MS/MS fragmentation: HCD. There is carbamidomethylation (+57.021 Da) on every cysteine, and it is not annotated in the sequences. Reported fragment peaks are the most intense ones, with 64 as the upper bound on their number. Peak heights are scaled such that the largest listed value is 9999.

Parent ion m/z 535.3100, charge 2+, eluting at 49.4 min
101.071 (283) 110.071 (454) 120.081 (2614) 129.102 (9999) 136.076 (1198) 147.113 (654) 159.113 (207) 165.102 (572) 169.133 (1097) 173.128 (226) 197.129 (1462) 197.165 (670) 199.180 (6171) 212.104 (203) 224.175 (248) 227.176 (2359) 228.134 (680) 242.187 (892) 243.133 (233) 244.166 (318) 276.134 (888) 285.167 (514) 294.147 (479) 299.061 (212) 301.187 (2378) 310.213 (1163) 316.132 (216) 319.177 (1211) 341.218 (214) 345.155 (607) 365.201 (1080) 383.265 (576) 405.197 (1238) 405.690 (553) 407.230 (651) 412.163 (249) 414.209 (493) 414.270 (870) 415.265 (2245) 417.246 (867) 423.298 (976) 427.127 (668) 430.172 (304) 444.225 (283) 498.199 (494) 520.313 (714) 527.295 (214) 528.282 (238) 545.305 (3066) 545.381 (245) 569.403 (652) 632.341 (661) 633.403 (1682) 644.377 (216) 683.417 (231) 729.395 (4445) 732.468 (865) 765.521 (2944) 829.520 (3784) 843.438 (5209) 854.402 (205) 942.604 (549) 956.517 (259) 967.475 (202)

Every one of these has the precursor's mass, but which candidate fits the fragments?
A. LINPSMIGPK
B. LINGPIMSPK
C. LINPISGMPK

A fits best.

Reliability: 99%
Peak identities: 147.113 y1+; 244.166 y2+; 301.187 y3+; 414.270 y4+; 545.305 y5+; 632.341 y6+; 729.395 y7+; 365.201 y7++; 843.438 y8+; 956.517 y9+; 227.176 b2+; 341.218 b3+; 129.102 y1-H2O+; 528.282 y5-NH3+; 199.180 a2+; 316.132 PSM internal; 430.172 NPSM internal